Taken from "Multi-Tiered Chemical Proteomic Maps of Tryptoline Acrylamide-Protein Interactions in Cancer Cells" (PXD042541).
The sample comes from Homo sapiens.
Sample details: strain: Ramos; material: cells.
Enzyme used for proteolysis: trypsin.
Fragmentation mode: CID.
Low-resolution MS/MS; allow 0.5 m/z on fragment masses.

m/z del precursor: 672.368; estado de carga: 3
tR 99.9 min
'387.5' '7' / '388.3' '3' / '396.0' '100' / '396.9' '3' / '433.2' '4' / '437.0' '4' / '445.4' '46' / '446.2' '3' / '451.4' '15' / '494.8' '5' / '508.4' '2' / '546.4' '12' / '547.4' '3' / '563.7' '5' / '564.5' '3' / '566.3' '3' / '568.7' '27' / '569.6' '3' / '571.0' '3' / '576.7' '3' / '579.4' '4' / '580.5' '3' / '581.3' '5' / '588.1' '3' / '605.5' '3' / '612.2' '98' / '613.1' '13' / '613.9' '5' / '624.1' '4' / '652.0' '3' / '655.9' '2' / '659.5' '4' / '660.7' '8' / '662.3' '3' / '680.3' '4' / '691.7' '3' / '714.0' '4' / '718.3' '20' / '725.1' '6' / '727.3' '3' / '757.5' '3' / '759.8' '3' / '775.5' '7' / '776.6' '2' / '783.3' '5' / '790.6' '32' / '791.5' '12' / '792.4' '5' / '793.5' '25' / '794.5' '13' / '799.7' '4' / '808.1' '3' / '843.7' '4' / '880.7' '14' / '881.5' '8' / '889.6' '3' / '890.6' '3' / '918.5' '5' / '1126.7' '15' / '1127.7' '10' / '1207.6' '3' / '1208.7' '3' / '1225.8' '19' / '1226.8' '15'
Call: SDQSYVISFVVPNQK[+304.2071] (prob. 0.99)
Formula: C85[13C]7H144N20[15N]2O28; Explained intensity: 76%; Bond coverage: 9 of 14; Protein match: Long-chain-fatty-acid--CoA ligase 4 (ACSL4, O60488); Location: 607-621; Organism: Homo sapiens; Precursor neutral mass: 2014.082 Da; Residues the ladder does not order: S1-S4, F9-V10, P12-N13
Peak assignments:
'387.5' '7' (unknown) / '388.3' '3' (unknown) / '396.0' '100' (y4++) / '396.9' '3' (unknown) / '433.2' '4' (unknown) / '437.0' '4' (unknown) / '445.4' '46' (y5++) / '446.2' '3' (unknown) / '451.4' '15' (y1) / '494.8' '5' (unknown) / '508.4' '2' (unknown) / '546.4' '12' (unknown) / '547.4' '3' (unknown) / '563.7' '5' (unknown) / '564.5' '3' (unknown) / '566.3' '3' (unknown) / '568.7' '27' (y7++) / '569.6' '3' (unknown) / '571.0' '3' (unknown) / '576.7' '3' (unknown) / '579.4' '4' (y2) / '580.5' '3' (unknown) / '581.3' '5' (b5) / '588.1' '3' (unknown) / '605.5' '3' (unknown) / '612.2' '98' (y8++) / '613.1' '13' (unknown) / '613.9' '5' (unknown) / '624.1' '4' (unknown) / '652.0' '3' (unknown) / '655.9' '2' (unknown) / '659.5' '4' (unknown) / '660.7' '8' (unknown) / '662.3' '3' (unknown) / '680.3' '4' (b6) / '691.7' '3' (unknown) / '714.0' '4' (unknown) / '718.3' '20' (y10++) / '725.1' '6' (unknown) / '727.3' '3' (unknown) / '757.5' '3' (unknown) / '759.8' '3' (unknown) / '775.5' '7' (b7-H2O) / '776.6' '2' (b7-H2O iso1) / '783.3' '5' (unknown) / '790.6' '32' (y4) / '791.5' '12' (y4 iso1) / '792.4' '5' (unknown) / '793.5' '25' (b7) / '794.5' '13' (b7 iso1) / '799.7' '4' (y11++) / '808.1' '3' (unknown) / '843.7' '4' (unknown) / '880.7' '14' (b8) / '881.5' '8' (b8 iso1) / '889.6' '3' (y5) / '890.6' '3' (unknown) / '918.5' '5' (unknown) / '1126.7' '15' (b10) / '1127.7' '10' (b10 iso1) / '1207.6' '3' (unknown) / '1208.7' '3' (b11-NH3) / '1225.8' '19' (b11) / '1226.8' '15' (b11 iso1)